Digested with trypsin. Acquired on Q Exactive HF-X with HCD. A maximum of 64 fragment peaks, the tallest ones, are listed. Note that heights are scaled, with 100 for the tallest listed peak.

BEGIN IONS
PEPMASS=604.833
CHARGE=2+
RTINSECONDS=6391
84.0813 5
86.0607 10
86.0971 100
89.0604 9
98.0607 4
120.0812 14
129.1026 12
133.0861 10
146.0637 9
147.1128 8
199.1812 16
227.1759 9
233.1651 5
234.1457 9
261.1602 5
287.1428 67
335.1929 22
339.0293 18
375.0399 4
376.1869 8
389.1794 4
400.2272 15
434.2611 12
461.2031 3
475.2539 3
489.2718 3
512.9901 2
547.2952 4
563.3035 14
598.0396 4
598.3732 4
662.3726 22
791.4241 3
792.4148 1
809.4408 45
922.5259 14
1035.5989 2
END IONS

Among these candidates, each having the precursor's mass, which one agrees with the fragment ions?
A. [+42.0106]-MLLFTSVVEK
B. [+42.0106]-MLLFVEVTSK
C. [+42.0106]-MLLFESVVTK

B
Matched b and y ions by option: 8 for A, 11 for B and 8 for C.

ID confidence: near certain, 99%
Labelled peaks: immonium K-NH3 = 84.08, immonium L/I = 86.10, immonium F = 120.08, y1-H2O = 129.10, a1 = 146.06, y1 = 147.11, int LL-CO = 199.18, int LL = 227.18, int LF-CO = 233.17, y2 = 234.15, int LF = 261.16, b2 = 287.14, y3 = 335.19, int FVE = 376.19, b3 = 400.23, y4 = 434.26, int FVEV = 475.25, int LFVE = 489.27, b4 = 547.30, y5 = 563.30, y6 = 662.37, y7-H2O = 791.42, y7-NH3 = 792.41, y7 = 809.44, y8 = 922.53